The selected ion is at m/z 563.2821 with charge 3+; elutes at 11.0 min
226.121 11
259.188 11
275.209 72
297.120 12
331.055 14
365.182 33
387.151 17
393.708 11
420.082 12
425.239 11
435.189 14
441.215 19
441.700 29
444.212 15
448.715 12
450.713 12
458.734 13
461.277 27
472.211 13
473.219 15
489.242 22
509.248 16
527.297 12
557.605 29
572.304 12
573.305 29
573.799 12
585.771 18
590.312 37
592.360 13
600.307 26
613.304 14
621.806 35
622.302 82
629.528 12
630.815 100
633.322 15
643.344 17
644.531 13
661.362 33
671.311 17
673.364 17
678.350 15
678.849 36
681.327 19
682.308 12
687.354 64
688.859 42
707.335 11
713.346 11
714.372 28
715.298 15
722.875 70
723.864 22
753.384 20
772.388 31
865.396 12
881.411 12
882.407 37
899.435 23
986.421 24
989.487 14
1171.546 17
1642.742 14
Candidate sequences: {"ENAIDRAEQAEADKK": 0.50, "ENALDRAEQAEADKK": 0.50}
Measured neutral mass: 1686.824 Da
Peak assignments (top candidate):
226.121 11 n/a
259.188 11 n/a
275.209 72 y2
297.120 12 b3-H2O
331.055 14 n/a
365.182 33 n/a
387.151 17 AEAD internal
393.708 11 n/a
420.082 12 n/a
425.239 11 n/a
435.189 14 n/a
441.215 19 b8-H2O²⁺
441.700 29 b8-NH3²⁺
444.212 15 EADK internal
448.715 12 n/a
450.713 12 n/a
458.734 13 n/a
461.277 27 y4
472.211 13 n/a
473.219 15 n/a
489.242 22 n/a
509.248 16 n/a
527.297 12 n/a
557.605 29 p-NH3³⁺
572.304 12 y5-H2O
573.305 29 y10²⁺
573.799 12 n/a
585.771 18 n/a
590.312 37 y5
592.360 13 n/a
600.307 26 n/a
613.304 14 n/a
621.806 35 y11-H2O²⁺
622.302 82 y11-NH3²⁺
629.528 12 n/a
630.815 100 y11²⁺
633.322 15 n/a
643.344 17 y6-H2O
644.531 13 n/a
661.362 33 y6
671.311 17 n/a
673.364 17 n/a
678.350 15 y12-H2O²⁺
678.849 36 y12-NH3²⁺
681.327 19 b6-H2O
682.308 12 b6-NH3
687.354 64 y12²⁺
688.859 42 n/a
707.335 11 n/a
713.346 11 n/a
714.372 28 y13-NH3²⁺
715.298 15 n/a
722.875 70 y13²⁺
723.864 22 n/a
753.384 20 n/a
772.388 31 y7-NH3
865.396 12 n/a
881.411 12 b8-H2O
882.407 37 b8-NH3
899.435 23 b8
986.421 24 n/a
989.487 14 y9
1171.546 17 n/a
1642.742 14 n/a

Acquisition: This one is from Ovis aries. Peptides were generated by digestion with trypsin. The peptides were measured on timsTOF Pro.